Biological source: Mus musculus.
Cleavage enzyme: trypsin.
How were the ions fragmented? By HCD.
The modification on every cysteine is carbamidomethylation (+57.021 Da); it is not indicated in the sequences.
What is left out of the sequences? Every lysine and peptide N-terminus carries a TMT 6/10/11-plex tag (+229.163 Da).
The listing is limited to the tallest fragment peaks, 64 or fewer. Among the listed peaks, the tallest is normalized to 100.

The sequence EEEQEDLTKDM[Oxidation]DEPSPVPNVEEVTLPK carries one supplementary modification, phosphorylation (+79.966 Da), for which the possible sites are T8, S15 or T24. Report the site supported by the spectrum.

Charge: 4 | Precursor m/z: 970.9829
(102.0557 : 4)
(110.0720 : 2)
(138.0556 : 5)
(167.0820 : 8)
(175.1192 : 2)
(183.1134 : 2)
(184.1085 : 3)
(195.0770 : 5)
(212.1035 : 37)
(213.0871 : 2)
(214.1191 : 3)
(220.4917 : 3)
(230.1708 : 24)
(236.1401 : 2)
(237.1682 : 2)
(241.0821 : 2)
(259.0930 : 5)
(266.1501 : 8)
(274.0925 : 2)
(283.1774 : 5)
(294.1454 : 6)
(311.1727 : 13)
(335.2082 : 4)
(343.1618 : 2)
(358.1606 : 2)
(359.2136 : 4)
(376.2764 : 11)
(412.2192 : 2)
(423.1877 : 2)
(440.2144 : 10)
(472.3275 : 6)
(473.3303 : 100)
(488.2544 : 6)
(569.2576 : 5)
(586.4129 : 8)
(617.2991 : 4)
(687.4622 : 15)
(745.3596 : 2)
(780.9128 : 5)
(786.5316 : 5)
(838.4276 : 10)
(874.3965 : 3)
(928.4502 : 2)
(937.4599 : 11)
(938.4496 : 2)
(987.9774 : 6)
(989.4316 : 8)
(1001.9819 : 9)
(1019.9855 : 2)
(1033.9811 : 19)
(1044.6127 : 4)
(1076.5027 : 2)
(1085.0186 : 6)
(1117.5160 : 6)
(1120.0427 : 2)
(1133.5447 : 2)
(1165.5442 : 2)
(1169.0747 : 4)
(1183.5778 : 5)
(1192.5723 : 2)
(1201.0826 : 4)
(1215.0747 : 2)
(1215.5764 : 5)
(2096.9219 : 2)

b9 2+ at 780.9128, b10 2+ at 838.4276 and b13 2+ at 1033.9811 can be matched with the modification on S15, but not with it on T8. Placement on S15 fits y4 at 687.4622, y5 at 786.5316 and y7 at 1044.6127; placement on T24 does not. The answer is S15, corresponding to EEEQEDLTKDM[Oxidation]DEPS[Phospho]PVPNVEEVTLPK.

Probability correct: 99%
What each peak is: 376.28 is y1 | 473.33 is y2 | 237.17 is y2 2+ | 586.41 is y3 | 687.46 is y4 | 786.53 is y5 | 1044.61 is y7 | 359.21 is b1 | 488.25 is b2 | 617.30 is b3 | 745.36 is b4 | 874.40 is b5 | 989.43 is b6 | 780.91 is b9 2+ | 838.43 is b10 2+ | 1033.98 is b13 2+ | 1165.54 is b16-H3PO4 2+ | 1215.07 is b17-H3PO4 2+ | 184.11 is internal PN-CO | 212.10 is internal PN | 214.12 is internal NV | 241.08 is internal EE-H2O | 259.09 is internal EE | 311.17 is internal VPN | 343.16 is internal NVE | 358.16 is internal EDL | 440.21 is internal PNVE | 569.26 is internal PNVEE | 102.06 is Imm-E | 230.17 is tag ion | 1215.58 is b17-H3PO4 2+ isotope